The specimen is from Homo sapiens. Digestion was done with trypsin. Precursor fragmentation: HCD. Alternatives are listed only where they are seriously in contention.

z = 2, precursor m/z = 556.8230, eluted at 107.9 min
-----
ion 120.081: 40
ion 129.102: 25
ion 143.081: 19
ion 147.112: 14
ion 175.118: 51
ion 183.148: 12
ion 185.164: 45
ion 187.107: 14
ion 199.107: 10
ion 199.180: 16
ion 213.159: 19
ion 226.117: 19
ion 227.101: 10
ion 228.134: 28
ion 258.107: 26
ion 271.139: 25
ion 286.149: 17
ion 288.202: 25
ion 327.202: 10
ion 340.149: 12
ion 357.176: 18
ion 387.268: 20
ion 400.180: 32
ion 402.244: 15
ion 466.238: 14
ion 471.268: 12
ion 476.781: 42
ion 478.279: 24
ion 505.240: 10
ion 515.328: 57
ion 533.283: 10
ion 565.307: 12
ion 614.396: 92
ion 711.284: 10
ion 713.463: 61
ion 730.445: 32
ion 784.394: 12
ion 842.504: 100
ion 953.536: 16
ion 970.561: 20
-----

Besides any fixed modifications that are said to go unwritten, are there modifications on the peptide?
Yes; carbamylation on the N-terminus.

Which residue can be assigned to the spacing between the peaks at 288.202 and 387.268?
Difference 99.066, in line with valine (V) (residue mass 99.068).

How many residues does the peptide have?
The peptide is 9 residues long.

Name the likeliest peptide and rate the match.
(carb)-VQEVVQVLR (0.99)

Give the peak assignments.
175.118  y1
288.202  y2
387.268  y3
515.328  y4
614.396  y5
713.463  y6
842.504  y7
970.561  y8
143.081  b1
271.139  b2
400.180  b3
953.536  y8-NH3
476.781  y8-H2O++
185.164  internal VL-CO
213.159  internal VL
228.134  internal VQ
258.107  internal QE
327.202  internal VVQ
357.176  internal QEV

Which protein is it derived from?
Valine--tRNA ligase, mitochondrial (VARS2, Q5ST30), residues 906 to 914.

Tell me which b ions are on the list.
b1, b2 and b3.